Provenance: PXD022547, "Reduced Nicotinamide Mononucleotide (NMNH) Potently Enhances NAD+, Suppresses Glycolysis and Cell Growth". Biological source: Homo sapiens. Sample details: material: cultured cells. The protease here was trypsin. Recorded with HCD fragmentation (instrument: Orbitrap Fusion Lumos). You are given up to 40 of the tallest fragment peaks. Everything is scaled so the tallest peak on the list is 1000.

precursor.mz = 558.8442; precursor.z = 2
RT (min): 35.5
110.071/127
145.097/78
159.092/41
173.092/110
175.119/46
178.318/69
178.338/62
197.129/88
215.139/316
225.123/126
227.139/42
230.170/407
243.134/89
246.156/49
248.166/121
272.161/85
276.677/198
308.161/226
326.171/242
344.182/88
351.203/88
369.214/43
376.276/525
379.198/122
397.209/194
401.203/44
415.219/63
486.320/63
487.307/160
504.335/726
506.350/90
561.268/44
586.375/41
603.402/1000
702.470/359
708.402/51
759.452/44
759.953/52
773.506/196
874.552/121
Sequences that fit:
1. ELTAVVQK(tmt) (99%)
Matched intensity: 74%
Cleavages seen: 6 of 7
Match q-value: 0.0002
Protein's organism: Homo sapiens
Observed mass: 1115.674 Da
Stretches of unproven order: E1-L2
Peak assignments: 145.097 internal-TA-CO; 173.092 internal-TA; 215.139 a2; 225.123 b2-H2O; 230.170 cleaved tag; 243.134 b2; 272.161 internal-TAV; 326.171 b3-H2O; 344.182 b3; 376.276 y1; 397.209 b4-H2O; 415.219 b4; 487.307 y2-NH3; 504.335 y2; 586.375 y3-NH3; 603.402 y3; 702.470 y4; 773.506 y5; 874.552 y6